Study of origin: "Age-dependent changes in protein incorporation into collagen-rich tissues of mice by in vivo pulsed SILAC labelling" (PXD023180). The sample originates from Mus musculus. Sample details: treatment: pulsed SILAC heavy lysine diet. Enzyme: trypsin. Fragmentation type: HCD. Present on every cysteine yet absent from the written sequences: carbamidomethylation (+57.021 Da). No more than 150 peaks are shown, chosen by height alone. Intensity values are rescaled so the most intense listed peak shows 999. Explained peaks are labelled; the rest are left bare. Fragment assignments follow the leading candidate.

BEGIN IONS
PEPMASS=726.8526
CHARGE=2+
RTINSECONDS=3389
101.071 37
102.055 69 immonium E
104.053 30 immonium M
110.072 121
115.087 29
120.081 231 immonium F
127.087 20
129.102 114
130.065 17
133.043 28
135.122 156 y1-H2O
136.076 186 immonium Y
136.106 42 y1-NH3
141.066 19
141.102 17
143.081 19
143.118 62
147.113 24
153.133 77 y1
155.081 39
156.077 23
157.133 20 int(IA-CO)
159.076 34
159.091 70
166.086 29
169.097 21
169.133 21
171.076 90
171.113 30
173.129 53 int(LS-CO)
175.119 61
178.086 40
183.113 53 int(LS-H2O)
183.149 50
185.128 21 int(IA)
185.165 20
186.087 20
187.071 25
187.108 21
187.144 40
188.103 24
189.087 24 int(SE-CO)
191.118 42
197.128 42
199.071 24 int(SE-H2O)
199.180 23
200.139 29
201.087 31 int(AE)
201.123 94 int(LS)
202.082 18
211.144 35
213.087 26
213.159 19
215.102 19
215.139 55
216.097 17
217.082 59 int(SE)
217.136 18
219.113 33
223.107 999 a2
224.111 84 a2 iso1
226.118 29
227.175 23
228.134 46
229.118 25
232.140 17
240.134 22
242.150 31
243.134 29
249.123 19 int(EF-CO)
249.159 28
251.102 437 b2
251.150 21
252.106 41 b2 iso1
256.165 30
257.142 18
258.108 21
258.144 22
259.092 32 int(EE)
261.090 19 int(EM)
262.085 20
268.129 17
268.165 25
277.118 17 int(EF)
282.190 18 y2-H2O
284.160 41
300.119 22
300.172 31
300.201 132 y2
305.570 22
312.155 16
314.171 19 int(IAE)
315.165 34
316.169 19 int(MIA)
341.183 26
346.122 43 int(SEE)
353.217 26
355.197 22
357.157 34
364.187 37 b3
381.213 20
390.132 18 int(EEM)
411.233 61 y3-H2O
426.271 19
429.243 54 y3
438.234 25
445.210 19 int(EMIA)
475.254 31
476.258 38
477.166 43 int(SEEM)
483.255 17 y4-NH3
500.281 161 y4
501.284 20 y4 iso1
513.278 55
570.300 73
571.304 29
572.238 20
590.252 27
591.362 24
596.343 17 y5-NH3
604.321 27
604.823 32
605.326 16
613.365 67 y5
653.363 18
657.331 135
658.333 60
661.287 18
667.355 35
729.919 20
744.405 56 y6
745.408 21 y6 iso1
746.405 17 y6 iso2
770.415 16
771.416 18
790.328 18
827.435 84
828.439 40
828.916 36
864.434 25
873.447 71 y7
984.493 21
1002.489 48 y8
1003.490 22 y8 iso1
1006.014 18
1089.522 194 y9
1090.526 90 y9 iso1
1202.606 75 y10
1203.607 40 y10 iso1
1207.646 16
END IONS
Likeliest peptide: SYLSEEMIAEFK[Label:13C(6)]
ID confidence: firm
Mods: a heavy SILAC label on K12
Elemental formula: C59[13C]6H99N13O22S
Intensity explained: 56%
Bonds covered: 10 of 11
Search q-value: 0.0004
Taxon: Mus musculus